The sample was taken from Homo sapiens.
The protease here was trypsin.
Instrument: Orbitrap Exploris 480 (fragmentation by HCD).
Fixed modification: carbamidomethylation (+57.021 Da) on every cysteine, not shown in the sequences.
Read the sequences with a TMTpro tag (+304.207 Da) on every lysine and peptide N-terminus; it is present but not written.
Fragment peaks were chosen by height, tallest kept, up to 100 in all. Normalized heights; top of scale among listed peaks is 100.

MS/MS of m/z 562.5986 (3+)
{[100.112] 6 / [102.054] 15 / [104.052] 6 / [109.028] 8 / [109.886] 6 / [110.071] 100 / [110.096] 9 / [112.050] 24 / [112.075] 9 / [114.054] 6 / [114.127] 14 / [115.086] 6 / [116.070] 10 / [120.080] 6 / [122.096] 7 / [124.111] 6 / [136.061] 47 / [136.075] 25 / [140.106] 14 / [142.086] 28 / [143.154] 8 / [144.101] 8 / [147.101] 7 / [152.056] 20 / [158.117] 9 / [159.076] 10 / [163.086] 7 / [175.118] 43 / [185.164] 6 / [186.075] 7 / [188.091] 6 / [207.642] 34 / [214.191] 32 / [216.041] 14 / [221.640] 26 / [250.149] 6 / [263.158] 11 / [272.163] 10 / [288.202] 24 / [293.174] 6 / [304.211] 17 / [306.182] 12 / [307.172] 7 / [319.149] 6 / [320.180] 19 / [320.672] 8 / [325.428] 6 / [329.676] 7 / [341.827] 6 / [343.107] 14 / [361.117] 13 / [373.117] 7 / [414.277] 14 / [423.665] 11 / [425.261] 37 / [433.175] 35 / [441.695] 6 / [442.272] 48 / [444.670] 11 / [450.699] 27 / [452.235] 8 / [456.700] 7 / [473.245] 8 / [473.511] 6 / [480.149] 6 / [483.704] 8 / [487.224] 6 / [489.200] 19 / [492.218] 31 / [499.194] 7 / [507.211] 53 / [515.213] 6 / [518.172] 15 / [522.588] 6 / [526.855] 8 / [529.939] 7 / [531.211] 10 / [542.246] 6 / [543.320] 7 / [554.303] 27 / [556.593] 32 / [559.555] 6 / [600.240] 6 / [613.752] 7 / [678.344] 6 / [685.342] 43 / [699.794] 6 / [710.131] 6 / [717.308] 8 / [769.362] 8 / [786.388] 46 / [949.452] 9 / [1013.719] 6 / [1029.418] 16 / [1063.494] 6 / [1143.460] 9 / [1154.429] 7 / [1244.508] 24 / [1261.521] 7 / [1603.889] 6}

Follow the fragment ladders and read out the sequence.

The precursor has m/z 562.5986 and charge 3+, which gives a neutral mass of 1684.774 Da.

y series read C-terminus first; origin at water plus a proton (19.018):
y1 175.118: +156.100 = R
y2 288.202: +113.084 = L/I
y3 425.261: +137.059 = H
y4 554.303: +129.042 = E
y5 685.342: +131.039 = M
y6 786.388: +101.046 = T
y7 1029.418: +243.030 = Y(+79.97)
y8 1143.460: +114.042 = N
y9 1244.508: +101.048 = T
Beyond the last y ion, up to the whole peptide (MH+): 441.27 = H with the terminal +304.21

b-ion ladder, read starting at the N-terminus, from a single proton (1.007):
b1 442.272: +441.265 = H with the terminal +304.21
b2 543.320: +101.048 = T
b? 1261.521: +718.201 = a gap of unknown composition
The last b ion falls 406.25 short of MH+ minus water, which corresponds to a gap of unknown composition

Calculated mass 1684.772 Da; matched peptide HTNY(ph)TMEHIR. These steps cannot tell L from I.

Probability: 0.98
Fragment assignments: {"immonium E": 102.054, "immonium M": 104.052, "immonium H": 110.071, "immonium Y": 136.075, "y1": 175.118, "immonium Y(ph)": 216.041, "b1++": 221.640, "b2-H2O++": 263.158, "b2++": 272.163, "y2": 288.202, "b3-H2O++": 320.180, "b3-NH3++": 320.672, "a1": 414.277, "y3": 425.261, "b4-H2O++": 441.695, "b1": 442.272, "b4++": 450.699, "b5-H2O++": 492.218, "int TMEH": 499.194, "y7++": 515.213, "precursor-H3PO4+++": 529.939, "b2": 543.320, "y4": 554.303, "precursor-H2O+++": 556.593, "y9-H2O++": 613.752, "y5": 685.342, "b8++": 699.794, "y6-NH3": 769.362, "y6": 786.388, "y7": 1029.418, "y8": 1143.460, "y9": 1244.508, "b7": 1261.521}